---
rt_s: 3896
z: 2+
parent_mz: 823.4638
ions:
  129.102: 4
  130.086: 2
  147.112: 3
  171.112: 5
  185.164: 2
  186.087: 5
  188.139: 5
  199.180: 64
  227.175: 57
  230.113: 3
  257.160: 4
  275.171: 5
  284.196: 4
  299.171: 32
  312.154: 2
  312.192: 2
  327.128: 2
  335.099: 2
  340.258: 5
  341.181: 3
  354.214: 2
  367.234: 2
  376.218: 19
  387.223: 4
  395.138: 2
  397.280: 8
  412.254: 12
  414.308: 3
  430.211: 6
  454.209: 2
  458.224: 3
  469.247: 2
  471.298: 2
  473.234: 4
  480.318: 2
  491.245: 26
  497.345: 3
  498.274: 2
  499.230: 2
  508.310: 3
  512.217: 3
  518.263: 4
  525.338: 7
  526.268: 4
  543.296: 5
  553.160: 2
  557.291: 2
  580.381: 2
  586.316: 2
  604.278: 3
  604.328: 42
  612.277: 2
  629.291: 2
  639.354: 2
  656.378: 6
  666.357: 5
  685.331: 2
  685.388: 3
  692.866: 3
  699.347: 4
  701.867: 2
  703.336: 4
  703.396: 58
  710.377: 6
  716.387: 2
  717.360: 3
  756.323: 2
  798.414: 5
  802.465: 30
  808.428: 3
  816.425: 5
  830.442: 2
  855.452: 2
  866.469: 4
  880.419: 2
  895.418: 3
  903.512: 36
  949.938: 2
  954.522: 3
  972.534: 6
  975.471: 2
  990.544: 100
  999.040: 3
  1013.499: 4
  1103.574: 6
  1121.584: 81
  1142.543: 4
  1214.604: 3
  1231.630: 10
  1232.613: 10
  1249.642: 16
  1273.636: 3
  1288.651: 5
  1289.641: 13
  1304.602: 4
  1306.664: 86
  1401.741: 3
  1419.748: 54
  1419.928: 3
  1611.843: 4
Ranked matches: {"LILGQMSTVVLDTQK": "firm, 99%"}
Modified residues: none
Monoisotopic mass: 1644.9120 Da
Precursor mass error: +0.6 ppm
Matched intensity: 85%
Bond coverage: 13 of 14
Protein match: Epimerase family protein SAV0769 (SAV0769, Q99VK8)
Location: 258-272
Residues the ladder does not order: none
Ion assignments: 129.102 -> y1-H2O | 130.086 -> y1-NH3 | 147.112 -> y1 | 171.112 -> int LG | 186.087 -> int GQ | 199.180 -> a2 | 227.175 -> b2 | 230.113 -> int TQ | 257.160 -> y2-H2O | 275.171 -> y2 | 284.196 -> int ILG | 299.171 -> int LGQ | 340.258 -> b3 | 376.218 -> y3 | 387.223 -> int STVV | 397.280 -> b4 | 412.254 -> int ILGQ | 430.211 -> int LGQM | 458.224 -> int LDTQ | 473.234 -> y4-H2O | 491.245 -> y4 | 497.345 -> a5 | 508.310 -> b5-NH3 | 525.338 -> b5 | 586.316 -> y5-H2O | 604.328 -> y5 | 639.354 -> b6-NH3 | 656.378 -> b6 | 685.388 -> y6-H2O | 701.867 -> y13-NH3²⁺ | 703.396 -> y6 | 710.377 -> y13²⁺ | 802.465 -> y7 | 903.512 -> y8 | 972.534 -> y9-H2O | 990.544 -> y9 | 1103.574 -> y10-H2O | 1121.584 -> y10 | 1231.630 -> y11-H2O | 1232.613 -> y11-NH3 | 1249.642 -> y11 | 1288.651 -> y12-H2O | 1289.641 -> y12-NH3 | 1306.664 -> y12 | 1401.741 -> y13-H2O | 1419.748 -> y13

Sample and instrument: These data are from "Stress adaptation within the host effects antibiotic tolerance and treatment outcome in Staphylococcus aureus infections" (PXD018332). Material from Staphylococcus aureus was analysed. Conditions of this sample: extract: insoluble protein fraction, trypsin digest. Enzymatic digestion was performed using trypsin. MS instrument: Q Exactive.